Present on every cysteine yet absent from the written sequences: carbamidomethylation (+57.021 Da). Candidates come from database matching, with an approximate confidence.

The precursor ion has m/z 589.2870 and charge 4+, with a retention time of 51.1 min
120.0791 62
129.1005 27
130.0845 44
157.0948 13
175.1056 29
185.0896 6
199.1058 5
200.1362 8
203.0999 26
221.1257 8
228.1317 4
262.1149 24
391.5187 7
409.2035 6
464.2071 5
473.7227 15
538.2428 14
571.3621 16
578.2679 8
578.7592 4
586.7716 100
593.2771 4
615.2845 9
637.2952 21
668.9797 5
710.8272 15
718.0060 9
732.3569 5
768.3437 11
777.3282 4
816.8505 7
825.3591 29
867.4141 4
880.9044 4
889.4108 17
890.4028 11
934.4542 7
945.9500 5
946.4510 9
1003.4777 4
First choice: TTFNIKNDFTPEEEEEVRR
Chance of being right: 99%
Mods: none
Error: +0.1 ppm
Share of listed intensity explained: 76%
Bonds covered: 12 of 18
Protein match: SKP1-like protein 1A (SKP1A, Q39255)
Residues: 135-153
Observed mass: 2353.119 Da
Fragment matches:
- y6 2+, 409.2035
- y7 +E, 946.4510
- y7 2+, 473.7227
- y8 2+ +E, 538.2428
- y9 2+ +P, 586.7716
- y9 3+, 391.5187
- y10 2+ +T, 637.2952
- y11 2+ +F, 710.8272
- y12 2+ +D, 768.3437
- y13 2+ +N, 825.3591
- y14 2+ +K, 889.4108
- y14 3+, 593.2771
- y15 2+ +I, 945.9500
- y16 3+ +N, 668.9797
- y17 3+ +F, 718.0060
- b2 +TT, 203.0999
- b4 +FN, 464.2071
- b8, 934.4542
- y9-NH3 2+, 578.2679
- y13-NH3 2+, 816.8505
- y14-NH3 2+, 880.9044
- b2-H2O, 185.0896
- a2, 175.1056
- internal-TP, 199.1058
- internal-NI-CO, 200.1362
- internal-NI, 228.1317
- internal-FN, 262.1149
- imm F, 120.0791

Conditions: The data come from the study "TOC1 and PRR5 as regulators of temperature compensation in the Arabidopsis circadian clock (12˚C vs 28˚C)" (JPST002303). The origin of the sample is Arabidopsis thaliana. enzyme=trypsin. Acquisition: HCD on Orbitrap Exploris 480.